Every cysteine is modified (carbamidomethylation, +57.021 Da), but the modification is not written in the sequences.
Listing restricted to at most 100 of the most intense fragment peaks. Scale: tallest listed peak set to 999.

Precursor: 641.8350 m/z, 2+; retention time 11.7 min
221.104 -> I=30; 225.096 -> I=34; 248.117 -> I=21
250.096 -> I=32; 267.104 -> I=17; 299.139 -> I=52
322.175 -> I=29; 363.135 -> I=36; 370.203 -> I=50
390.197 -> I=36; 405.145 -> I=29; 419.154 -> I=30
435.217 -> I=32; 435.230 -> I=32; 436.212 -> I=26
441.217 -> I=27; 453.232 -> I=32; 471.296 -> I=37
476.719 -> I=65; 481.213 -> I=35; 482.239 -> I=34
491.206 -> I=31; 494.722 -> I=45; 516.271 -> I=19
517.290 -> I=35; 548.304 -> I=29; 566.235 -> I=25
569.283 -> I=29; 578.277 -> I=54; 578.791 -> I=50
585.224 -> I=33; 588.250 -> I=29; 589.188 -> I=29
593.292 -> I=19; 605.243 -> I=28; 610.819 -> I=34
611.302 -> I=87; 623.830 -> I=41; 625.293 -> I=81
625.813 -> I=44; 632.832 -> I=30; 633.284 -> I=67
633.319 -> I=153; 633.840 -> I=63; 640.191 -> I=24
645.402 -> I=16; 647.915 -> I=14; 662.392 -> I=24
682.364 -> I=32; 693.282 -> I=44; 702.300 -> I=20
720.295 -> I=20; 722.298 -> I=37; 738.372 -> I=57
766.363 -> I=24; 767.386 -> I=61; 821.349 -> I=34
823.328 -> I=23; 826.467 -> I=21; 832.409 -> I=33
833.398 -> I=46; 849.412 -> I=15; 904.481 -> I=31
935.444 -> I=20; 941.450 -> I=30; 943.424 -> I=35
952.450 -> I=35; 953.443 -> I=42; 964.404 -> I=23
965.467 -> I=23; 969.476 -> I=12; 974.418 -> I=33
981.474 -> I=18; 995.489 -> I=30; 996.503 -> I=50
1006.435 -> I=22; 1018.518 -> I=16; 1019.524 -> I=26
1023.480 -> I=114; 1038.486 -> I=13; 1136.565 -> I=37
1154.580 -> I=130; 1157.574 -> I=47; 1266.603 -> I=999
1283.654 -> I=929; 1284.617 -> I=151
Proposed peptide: KGTTQSYGEAIK (confidence 0.99)
Mods: none | Theoretical neutral mass: 1281.6565 Da | Precursor mass error: -0.8 ppm | Intensity explained: 18% | Organism: Flavobacterium johnsoniae
Fragment ions: [(370.203, "b4-H2O"), (476.719, "b9^2"), (516.271, "b5"), (517.290, "y5"), (569.283, "y11-NH3^2"), (632.832, "prec-H2O^2"), (633.319, "prec-NH3^2"), (738.372, "a7"), (766.363, "b7"), (767.386, "y7"), (952.450, "b9"), (996.503, "y9"), (1006.435, "b10-NH3"), (1023.480, "b10"), (1136.565, "b11"), (1154.580, "y11")]

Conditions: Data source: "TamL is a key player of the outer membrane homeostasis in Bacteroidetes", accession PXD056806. Sample origin: Flavobacterium johnsoniae. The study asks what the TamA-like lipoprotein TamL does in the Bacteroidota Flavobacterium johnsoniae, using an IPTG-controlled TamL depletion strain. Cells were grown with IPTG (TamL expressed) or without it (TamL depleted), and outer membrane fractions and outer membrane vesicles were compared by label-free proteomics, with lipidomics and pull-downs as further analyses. Cleavage enzyme: trypsin. Data acquired on timsTOF Pro.